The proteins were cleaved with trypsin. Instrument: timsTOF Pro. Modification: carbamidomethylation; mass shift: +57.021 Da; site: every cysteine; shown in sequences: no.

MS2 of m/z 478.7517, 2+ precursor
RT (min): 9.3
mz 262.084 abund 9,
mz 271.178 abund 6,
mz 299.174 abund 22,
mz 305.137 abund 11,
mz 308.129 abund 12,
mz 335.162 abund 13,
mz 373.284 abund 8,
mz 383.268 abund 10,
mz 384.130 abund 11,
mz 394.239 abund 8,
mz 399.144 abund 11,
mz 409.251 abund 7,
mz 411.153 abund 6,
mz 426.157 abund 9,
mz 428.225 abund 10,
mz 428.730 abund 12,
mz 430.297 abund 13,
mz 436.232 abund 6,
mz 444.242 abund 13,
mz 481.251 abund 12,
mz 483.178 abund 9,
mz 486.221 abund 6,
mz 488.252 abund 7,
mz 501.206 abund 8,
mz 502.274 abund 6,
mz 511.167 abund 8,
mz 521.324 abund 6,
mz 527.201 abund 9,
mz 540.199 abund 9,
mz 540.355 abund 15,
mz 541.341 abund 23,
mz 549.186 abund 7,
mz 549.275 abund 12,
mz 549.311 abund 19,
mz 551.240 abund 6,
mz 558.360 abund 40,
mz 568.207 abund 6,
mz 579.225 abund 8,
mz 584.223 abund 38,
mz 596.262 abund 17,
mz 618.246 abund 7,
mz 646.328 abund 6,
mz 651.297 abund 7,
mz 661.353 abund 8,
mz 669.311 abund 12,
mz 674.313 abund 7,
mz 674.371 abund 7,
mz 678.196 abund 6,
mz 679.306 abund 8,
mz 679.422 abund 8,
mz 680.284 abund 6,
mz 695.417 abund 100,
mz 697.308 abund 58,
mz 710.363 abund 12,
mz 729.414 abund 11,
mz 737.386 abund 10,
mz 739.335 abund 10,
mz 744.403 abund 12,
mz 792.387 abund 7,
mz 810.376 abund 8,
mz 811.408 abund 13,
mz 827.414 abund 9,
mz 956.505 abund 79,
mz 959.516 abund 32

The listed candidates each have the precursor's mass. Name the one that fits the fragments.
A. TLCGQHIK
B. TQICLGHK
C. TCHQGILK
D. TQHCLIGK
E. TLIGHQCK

C (TCHQGILK).

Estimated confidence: confident, 99%
Annotation:
262.084 b(2)
373.284 y(3)
399.144 b(3)
426.157 internal CHQ
428.225 y(7)^2
430.297 y(4)
436.232 internal HQGI
483.178 internal CHQG
527.201 b(4)
558.360 y(5)
584.223 b(5)
669.311 a(6)
680.284 b(6)-17
695.417 y(6)
697.308 b(6)
792.387 b(7)-18